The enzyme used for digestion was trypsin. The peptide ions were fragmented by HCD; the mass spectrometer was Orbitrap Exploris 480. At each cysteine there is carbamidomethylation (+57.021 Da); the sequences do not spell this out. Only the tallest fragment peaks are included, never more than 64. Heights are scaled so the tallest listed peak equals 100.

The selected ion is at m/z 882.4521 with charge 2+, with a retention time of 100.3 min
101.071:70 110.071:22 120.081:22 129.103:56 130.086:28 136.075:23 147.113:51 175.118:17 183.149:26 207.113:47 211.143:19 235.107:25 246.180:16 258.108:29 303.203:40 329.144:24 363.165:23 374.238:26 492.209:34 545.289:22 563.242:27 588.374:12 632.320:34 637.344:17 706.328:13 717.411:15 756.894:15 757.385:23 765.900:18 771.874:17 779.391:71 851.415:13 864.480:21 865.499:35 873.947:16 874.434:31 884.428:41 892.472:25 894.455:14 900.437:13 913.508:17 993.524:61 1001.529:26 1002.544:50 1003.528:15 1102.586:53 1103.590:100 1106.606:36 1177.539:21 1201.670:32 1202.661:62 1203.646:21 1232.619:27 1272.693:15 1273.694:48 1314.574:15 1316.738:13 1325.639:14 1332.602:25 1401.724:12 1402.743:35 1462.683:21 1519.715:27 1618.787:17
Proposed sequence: SFQEAVTHFETLAGVK
Match probability: 99%
Chemical formula: C80H122N20O25 | Error: +0.4 ppm | Share of listed intensity explained: 39% | Bond coverage: 13 of 15 | Precursor neutral mass: 1762.890 Da
Matched peaks:
Q immonium: 101.071
H immonium: 110.071
F immonium: 120.081
y1-H2O: 129.103
y1-NH3: 130.086
y1: 147.113
a2: 207.113
b2: 235.107
y2: 246.180
y3: 303.203
int. QEA: 329.144
b3: 363.165
y4: 374.238
b4: 492.209
b5: 563.242
y6: 588.374
y7: 717.411
y14-NH3++: 756.894
y8: 864.480
p-NH3++: 873.947
y9: 1001.529
y10: 1102.586
y11: 1201.670
y12: 1272.693
y13: 1401.724